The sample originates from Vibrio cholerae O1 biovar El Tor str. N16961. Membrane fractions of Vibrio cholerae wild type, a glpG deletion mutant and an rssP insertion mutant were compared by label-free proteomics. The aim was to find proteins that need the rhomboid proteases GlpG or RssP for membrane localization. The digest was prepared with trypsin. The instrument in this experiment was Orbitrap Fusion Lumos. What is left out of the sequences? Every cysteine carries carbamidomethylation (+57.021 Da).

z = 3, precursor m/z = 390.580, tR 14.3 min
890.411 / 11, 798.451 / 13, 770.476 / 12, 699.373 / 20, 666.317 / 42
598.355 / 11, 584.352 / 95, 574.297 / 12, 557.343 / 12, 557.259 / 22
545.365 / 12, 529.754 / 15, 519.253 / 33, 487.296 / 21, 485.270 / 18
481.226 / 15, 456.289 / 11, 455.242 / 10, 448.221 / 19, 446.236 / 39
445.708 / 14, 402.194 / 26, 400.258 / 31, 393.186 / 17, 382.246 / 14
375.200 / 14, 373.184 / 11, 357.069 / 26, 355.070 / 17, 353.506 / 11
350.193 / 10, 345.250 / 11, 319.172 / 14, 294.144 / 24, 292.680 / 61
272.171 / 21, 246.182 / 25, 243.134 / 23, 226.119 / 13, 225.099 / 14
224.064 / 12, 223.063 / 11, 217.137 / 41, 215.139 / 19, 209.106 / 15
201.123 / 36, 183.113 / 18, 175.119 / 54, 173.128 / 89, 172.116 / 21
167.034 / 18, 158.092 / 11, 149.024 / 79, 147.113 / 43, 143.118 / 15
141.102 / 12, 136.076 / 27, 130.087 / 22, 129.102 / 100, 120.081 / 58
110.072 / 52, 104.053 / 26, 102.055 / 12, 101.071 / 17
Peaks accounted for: 147.113 y1 +K; 246.182 y2 +V; 345.250 y3 +V; 173.128 y3++; 545.365 y5 +TV; 770.476 y7 +PQ; 201.123 b2 +SI; 400.258 b4 +KA; 129.102 y1-H2O; 130.087 y1-NH3; 183.113 b2-H2O; 382.246 b4-H2O; 101.071 imm(Q)
Putative peptide: SIKAPQTVVVK (firm)
Modifications: none
Elemental formula: C53H96N14O15
Theoretical neutral mass: 1168.7180 Da
Explained intensity: 26%
Backbone bonds with an ion: 6 of 10
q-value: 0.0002
Protein match: Glutamate 5-kinase (proB, Q9KPT8)
Taxon: Vibrio cholerae
Measured neutral mass: 1168.718 Da
Probably mixed in: KIADGLQAAER (3+, m/z 391.22): 175.119 y1; 375.200 y3; 446.236 y4; 485.270 b5; 574.297 y5; 598.355 b6